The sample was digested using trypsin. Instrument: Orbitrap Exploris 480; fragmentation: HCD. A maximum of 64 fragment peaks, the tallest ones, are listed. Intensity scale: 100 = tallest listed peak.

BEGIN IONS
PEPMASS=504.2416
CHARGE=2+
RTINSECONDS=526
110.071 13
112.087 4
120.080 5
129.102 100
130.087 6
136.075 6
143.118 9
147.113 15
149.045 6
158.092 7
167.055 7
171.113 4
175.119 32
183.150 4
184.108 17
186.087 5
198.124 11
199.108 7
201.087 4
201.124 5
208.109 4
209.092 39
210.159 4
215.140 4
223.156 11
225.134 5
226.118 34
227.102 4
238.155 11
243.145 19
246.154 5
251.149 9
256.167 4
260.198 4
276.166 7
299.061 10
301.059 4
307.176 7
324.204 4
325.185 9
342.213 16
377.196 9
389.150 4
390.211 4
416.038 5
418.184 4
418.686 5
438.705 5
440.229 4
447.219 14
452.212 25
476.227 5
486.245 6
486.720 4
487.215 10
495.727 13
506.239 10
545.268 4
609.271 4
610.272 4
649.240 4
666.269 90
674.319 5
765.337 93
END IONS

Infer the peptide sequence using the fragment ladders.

With a charge of 2+, the precursor at m/z 504.2416 amounts to 1006.469 Da as a neutral molecule.

The y ladder begins at 19.018 (water plus a proton) and is read from the C-terminus:
y1 175.119: +156.101 = R
y2 246.154: +71.035 = A
y3 377.196: +131.042 = M
y4 506.239: +129.043 = E
y5 666.269: +160.030 = C(+57.02)
y6 765.337: +99.068 = V
Whole peptide (MH+) minus the last y ion: 242.14 = a gap that may be E + L/I, or K + N (this step gives no order)

b series, read from the N-terminus, beginning at a proton (1.007):
b2 243.145: +242.138 = a gap that may be E + L/I, or K + N (this step gives no order)
b3 342.213: +99.068 = V

Together the steps give [gap 242.138]VC(+57.02)EMAR, with each open stretch written as its mass.

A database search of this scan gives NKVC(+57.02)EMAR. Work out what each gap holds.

242.138 Da is NK, whose residues add up to 242.138.
Whole peptide: calculated 1006.469 Da, measured 1006.469.

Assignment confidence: 0.99
Fragment ions: {"765.337": "y6+", "666.269": "y5+", "226.118": "b2-NH3+", "175.119": "y1+", "243.145": "b2+", "342.213": "b3+", "447.219": "y7++", "495.727": "prec-NH3++", "506.239": "y4+", "325.185": "b3-NH3+", "377.196": "y3+", "158.092": "y1-NH3+", "246.154": "y2+", "225.134": "b2-H2O+", "438.705": "y7-NH3++", "324.204": "b3-H2O+", "649.240": "y5-NH3+", "389.150": "VC(+57.02)E internal", "112.087": "immonium R-NH3"}